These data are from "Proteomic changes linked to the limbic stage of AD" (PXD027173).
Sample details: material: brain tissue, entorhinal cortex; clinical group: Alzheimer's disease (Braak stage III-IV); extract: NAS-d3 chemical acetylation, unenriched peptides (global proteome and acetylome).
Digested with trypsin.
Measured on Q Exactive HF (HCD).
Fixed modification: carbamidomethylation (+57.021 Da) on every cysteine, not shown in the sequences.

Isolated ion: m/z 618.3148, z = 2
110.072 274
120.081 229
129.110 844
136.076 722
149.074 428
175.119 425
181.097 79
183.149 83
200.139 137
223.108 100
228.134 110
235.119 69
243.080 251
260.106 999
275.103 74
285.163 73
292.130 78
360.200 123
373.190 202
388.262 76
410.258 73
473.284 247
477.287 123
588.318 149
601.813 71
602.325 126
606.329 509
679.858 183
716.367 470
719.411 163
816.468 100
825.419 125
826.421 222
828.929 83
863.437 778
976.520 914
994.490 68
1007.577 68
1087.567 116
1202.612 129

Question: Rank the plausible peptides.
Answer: MQLFNEINAR (prob. 0.99)

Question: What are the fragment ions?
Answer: 120.081 (imm. F), 175.119 (y1), 200.139 (int IN-CO), 228.134 (int IN), 243.080 (b2-NH3), 260.106 (b2), 360.200 (y3), 373.190 (b3), 473.284 (y4), 602.325 (y5), 716.367 (y6), 863.437 (y7), 976.520 (y8)

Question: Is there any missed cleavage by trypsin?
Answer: No, none.

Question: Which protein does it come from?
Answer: Plasma membrane calcium-transporting ATPase 3 (ATP2B3, Q16720), residues 979 to 988 (not unique: other genes encoding it, 2).

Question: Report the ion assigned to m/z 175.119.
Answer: m/z 175.119: y1, the last residue (R), charge 1+.